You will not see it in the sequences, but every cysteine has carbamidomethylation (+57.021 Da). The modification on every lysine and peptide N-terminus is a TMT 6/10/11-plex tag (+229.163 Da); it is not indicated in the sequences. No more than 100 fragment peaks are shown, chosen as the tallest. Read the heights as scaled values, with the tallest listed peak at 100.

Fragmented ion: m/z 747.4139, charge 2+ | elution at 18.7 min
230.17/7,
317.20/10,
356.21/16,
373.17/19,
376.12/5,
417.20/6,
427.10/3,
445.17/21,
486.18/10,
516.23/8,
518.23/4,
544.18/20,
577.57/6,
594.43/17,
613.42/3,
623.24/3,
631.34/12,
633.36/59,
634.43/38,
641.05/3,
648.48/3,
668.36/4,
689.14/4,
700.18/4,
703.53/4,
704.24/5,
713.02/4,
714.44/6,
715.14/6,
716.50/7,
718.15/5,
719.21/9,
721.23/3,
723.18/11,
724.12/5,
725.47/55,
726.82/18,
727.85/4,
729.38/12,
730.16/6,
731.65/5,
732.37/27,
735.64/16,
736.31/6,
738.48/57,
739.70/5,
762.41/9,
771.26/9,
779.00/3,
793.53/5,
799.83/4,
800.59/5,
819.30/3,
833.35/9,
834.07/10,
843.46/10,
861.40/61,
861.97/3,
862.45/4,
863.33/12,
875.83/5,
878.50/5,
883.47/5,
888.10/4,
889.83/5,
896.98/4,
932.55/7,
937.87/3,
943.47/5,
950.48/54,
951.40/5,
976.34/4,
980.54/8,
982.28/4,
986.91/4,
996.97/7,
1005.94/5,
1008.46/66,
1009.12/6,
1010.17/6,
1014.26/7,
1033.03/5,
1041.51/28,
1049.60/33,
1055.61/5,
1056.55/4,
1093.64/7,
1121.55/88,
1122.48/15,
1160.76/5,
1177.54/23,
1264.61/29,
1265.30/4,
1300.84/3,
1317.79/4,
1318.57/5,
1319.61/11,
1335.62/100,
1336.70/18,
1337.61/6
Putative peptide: SQVSTEFIPTR, very strong, 99%
Calculated mass: 1492.8088 Da; Error: +2.9 ppm; Backbone bonds with an ion: 9 of 10; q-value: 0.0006; Protein: Molybdenum cofactor biosynthesis protein B (moaB, P0AF00); Precursor neutral mass: 1492.813 Da
Annotation: b8 at 1121.55, b7 at 1008.46, b6 at 861.40, y5 at 633.36, precursor-H2O++ at 738.48, y8 at 950.48, y9 at 1049.60, b5 at 732.37, y10 at 1177.54, b2 at 445.17, b3 at 544.18, y3 at 373.17, y3-NH3 at 356.21, b8 iso1 at 1122.48, y7 at 863.33, b4 at 631.34, b10 at 1319.61, y4 at 486.18, b1 at 317.20, b6-H2O at 843.46, y6 at 762.41, b5-H2O at 714.44, a2 at 417.20, y8 iso1 at 951.40, b2-H2O at 427.10

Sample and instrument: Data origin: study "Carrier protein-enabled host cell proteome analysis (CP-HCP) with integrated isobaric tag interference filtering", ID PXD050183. Sample organism: Escherichia coli. Sample conditions: strain: DH5-alpha; material: cell lysate digest; medium: LB broth. Enzymatic digestion was performed using trypsin. Spectra were recorded on Orbitrap Fusion using CID fragmentation. Low-resolution MS/MS; allow 0.5 m/z on fragment masses.